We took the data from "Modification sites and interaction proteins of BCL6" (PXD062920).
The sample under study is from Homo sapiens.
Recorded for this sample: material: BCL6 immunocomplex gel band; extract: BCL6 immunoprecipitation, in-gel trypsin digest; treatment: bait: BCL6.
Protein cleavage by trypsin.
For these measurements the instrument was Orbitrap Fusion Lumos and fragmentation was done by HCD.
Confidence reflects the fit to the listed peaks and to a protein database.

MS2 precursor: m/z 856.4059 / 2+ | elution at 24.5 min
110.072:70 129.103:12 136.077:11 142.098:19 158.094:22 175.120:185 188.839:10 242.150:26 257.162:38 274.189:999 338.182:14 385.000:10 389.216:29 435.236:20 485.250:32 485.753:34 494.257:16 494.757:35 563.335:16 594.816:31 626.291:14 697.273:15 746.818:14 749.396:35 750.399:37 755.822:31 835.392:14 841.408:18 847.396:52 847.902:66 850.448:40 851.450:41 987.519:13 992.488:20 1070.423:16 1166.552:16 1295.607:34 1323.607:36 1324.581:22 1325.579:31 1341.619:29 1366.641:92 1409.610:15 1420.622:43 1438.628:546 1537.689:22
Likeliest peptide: unidentified
Neutral mass: 1710.797 Da